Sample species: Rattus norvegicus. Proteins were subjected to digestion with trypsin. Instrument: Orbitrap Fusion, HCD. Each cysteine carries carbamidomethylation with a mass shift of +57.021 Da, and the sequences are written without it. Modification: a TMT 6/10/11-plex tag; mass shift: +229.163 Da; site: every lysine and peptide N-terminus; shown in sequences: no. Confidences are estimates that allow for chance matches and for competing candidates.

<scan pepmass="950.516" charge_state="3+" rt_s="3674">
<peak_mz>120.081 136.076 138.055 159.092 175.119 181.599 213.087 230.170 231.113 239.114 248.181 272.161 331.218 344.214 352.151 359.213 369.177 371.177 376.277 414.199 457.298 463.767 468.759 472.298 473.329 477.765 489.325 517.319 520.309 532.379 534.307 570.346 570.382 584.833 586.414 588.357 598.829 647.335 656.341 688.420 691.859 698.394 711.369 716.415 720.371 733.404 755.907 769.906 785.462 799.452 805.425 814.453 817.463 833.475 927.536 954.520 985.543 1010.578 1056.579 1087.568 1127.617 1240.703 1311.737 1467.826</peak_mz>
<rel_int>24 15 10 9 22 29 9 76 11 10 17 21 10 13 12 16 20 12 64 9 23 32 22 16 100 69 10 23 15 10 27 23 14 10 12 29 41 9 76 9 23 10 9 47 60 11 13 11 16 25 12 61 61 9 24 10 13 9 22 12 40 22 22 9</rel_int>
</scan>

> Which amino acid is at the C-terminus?
It is arginine (R).

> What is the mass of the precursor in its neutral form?
It comes to 2848.526 Da, via (m/z − 1.00728) × 3.

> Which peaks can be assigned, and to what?
y1	175.12
cleaved tag	230.17
internal-TH	239.11
b1	331.22
b7-H2O++	468.76
b7++	477.77
a3	489.33
b3	517.32
b8++	534.31
b4-H2O	570.35
b4	588.36
b9++	598.83
b10-H2O++	647.34
b10++	656.34
a5	688.42
b11++	691.86
b12-H2O++	711.37
b5	716.42
b12++	720.37
b13++	769.91
y7	785.46
b6-H2O	799.45
b14++	805.43
b6	817.46
b7	954.52
y9	985.54
y10	1056.58
y11	1127.62
y12	1240.70
y13	1311.74
y15	1467.83

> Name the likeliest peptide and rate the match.
TSVAQTHLEDAGVAIAAAEAAVQQLR (99%)

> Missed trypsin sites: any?
No site was missed.

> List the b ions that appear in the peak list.
b1, b3, b4, b5, b6, b7, b8, b9, b10, b11, b12, b13 and b14.